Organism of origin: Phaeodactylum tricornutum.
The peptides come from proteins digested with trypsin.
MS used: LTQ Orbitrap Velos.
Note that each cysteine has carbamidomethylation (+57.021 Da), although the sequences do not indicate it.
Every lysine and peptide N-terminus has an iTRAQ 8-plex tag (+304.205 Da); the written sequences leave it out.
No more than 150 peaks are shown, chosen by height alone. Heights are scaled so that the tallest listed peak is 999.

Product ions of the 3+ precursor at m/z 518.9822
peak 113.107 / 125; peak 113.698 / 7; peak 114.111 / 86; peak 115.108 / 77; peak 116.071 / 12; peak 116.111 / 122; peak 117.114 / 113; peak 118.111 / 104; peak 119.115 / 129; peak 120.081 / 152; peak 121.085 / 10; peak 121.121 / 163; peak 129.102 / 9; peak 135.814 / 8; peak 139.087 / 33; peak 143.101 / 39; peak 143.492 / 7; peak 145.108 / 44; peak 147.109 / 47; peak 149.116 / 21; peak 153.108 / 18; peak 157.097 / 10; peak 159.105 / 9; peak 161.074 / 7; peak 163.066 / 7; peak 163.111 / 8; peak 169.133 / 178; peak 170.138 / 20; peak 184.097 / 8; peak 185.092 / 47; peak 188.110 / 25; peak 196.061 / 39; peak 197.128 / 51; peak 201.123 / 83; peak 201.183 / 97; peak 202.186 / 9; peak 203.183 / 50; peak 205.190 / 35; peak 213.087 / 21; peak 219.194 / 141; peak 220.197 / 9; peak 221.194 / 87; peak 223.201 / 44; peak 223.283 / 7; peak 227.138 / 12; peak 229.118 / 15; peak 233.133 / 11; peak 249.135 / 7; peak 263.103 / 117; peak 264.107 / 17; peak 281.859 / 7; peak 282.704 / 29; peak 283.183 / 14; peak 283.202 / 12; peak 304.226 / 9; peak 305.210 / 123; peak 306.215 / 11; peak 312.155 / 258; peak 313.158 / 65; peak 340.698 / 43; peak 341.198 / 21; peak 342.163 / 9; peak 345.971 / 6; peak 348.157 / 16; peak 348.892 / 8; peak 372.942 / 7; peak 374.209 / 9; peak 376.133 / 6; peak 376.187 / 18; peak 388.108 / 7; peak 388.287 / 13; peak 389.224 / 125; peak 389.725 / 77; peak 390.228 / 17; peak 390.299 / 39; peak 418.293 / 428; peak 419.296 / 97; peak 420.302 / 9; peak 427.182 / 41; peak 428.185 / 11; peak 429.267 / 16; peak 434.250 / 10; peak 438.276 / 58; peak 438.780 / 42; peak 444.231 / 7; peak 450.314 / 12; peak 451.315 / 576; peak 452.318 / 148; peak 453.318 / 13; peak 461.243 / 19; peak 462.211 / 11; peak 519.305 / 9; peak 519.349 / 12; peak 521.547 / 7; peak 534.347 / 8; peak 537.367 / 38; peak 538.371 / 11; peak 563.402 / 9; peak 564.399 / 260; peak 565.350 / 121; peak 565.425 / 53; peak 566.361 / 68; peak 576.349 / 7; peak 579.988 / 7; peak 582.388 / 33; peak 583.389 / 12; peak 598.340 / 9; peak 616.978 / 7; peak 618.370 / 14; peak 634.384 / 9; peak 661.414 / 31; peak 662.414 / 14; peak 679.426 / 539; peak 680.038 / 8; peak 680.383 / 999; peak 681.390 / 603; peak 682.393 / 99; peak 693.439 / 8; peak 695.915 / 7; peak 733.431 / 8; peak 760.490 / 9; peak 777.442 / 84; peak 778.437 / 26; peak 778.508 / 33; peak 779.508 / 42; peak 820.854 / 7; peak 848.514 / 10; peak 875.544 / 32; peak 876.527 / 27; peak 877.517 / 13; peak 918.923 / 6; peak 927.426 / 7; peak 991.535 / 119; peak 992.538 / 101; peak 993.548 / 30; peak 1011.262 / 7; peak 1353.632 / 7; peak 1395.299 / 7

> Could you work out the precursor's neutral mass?
1553.925 Da, obtained as 3 × (m/z − 1.00728).

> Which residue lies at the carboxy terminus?
Lysine (K).

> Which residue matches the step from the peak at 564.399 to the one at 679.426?
Difference 115.027, in line with aspartate (D) (residue mass 115.027).

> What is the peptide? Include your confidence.
- LFDPVDLK: 99%

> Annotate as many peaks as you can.
mz,ion
113.107,reporter
114.111,reporter
115.108,reporter
116.111,reporter
117.114,reporter
118.111,reporter
119.115,reporter
121.121,reporter
169.133,int PV-CO
170.138,int PV-CO M+1
185.092,int DP-CO
197.128,int PV
201.123,int DL-CO
213.087,int DP
229.118,int DL
263.103,int FD
264.107,int FD M+1
282.704,y2 2+
305.210,intact tag
306.215,intact tag M+1
312.155,int DPV
313.158,int DPV M+1
390.299,a1
418.293,b1
419.296,b1 M+1
420.302,b1 M+2
427.182,int DPVD
428.185,int DPVD M+1
429.267,y5-H2O 2+
438.276,y5 2+
438.780,y5 2+ M+1
451.315,y1
452.318,y1 M+1
453.318,y1 M+2
537.367,a2
538.371,a2 M+1
564.399,y2
661.414,y3-H2O
662.414,y3-H2O M+1
679.426,y3
680.383,b3
681.390,b3 M+1
682.393,b3 M+2
760.490,y4-H2O
777.442,b4
875.544,y5
991.535,b6
992.538,b6 M+1
993.548,b6 M+2

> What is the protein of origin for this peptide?
Serine-threonine kinase receptor-associated protein (PTTT1_LOCUS19441, A0A8J9SUN8), residues 217 to 224.

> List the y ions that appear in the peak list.
y1, y2, y3 and y5.